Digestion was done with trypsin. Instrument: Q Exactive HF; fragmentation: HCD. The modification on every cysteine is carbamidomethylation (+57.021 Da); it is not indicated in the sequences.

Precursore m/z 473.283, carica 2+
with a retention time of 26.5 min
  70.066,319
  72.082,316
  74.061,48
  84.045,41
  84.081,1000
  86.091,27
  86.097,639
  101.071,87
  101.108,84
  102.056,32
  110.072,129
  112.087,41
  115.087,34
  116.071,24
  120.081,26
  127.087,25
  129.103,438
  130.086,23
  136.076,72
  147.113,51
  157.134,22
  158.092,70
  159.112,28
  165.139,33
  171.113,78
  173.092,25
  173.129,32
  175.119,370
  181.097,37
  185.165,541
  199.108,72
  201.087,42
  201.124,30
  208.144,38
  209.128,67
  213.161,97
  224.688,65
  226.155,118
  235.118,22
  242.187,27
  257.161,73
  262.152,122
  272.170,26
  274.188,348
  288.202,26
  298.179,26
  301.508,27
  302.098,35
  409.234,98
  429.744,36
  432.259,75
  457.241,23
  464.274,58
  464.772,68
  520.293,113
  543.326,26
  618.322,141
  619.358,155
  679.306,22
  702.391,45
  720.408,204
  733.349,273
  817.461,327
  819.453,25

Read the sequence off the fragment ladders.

Precursor: m/z 473.283; charge: 2+; neutral mass: 944.551 Da.

From a start of water plus a proton (19.018), the y ions read from the C-terminal end:
y1 175.119: +156.101 = R
y2 288.202: +113.083 = L/I
y4 520.293: +232.091 = a gap that fits M + T (order open)
y5 619.358: +99.065 = V
y6 720.408: +101.050 = T
y7 817.461: +97.053 = P
Remainder from the last y ion to MH+: 128.10 = K

Putting the steps together: KPTV{232.091}LR. This is not a full sequence. L stands for leucine or isoleucine, which have the same mass.

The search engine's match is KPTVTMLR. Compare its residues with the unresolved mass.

Gap 232.091 -> TM (232.088)
The whole peptide comes to 944.548 Da, against 944.551 measured.

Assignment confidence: 0.99
Fragment assignments: [(175.119, "y1"), (288.202, "y2"), (520.293, "y4"), (619.358, "y5"), (720.408, "y6"), (817.461, "y7"), (409.234, "y7++"), (226.155, "b2"), (158.092, "y1-NH3"), (702.391, "y6-H2O"), (208.144, "b2-H2O"), (209.128, "b2-NH3"), (101.108, "a1"), (464.274, "parent-H2O++"), (464.772, "parent-NH3++"), (171.113, "int. PT-CO"), (173.129, "int. TV-CO"), (181.097, "int. PT-H2O"), (199.108, "int. PT"), (201.124, "int. TV"), (70.066, "Imm-P"), (72.082, "Imm-V"), (74.061, "Imm-T"), (84.081, "Imm-K-NH3"), (86.097, "Imm-L/I"), (112.087, "Imm-R-NH3")]